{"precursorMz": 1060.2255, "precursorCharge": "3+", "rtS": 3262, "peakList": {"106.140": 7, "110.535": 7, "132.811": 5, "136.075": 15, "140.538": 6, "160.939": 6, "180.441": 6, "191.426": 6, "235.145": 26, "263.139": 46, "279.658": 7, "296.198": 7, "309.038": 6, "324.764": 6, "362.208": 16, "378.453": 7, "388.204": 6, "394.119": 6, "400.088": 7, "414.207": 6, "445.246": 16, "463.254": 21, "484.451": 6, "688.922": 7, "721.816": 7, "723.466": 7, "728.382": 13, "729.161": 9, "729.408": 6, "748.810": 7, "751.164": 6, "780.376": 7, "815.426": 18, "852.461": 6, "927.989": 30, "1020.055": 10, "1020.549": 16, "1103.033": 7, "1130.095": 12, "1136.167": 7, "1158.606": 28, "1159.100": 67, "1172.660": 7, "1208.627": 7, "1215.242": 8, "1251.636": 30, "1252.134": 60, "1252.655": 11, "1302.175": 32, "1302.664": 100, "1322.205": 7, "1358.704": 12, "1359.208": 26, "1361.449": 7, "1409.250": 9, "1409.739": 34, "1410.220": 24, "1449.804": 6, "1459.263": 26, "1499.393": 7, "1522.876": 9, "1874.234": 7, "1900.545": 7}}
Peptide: YVVTITWGGYAIPRSPFEVQVSPEAGVQK
Confidence: 0.90
Runners-up: none in contention
Calculated mass: 3177.6499 Da; Mass error: +1.5 ppm; Protein: Filamin-C (FLNC, Q14315); Position in protein: 545-573; Order taken from the database: Y1-V2, G9-Y10, A11-I12, P13-V21, P23-K29
Interpreted peaks:
mz,ion
136.075,imm(Y)
235.145,a2
263.139,b2
362.208,b3
445.246,b4-H2O
463.254,b4
728.382,y7
815.426,y8
927.989,y17^2+
1020.055,y19^2+
1020.549,y19^2+ isotope
1130.095,y21^2+
1158.606,y22^2+
1159.100,y22^2+ isotope
1251.636,y23^2+
1252.134,y23^2+ isotope
1252.655,y12-H2O
1302.175,y24^2+
1358.704,y25^2+
1359.208,y25^2+ isotope
1409.250,y26^2+

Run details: Organism(s): Homo sapiens. The protease used was trypsin. Spectra were acquired by HCD fragmentation.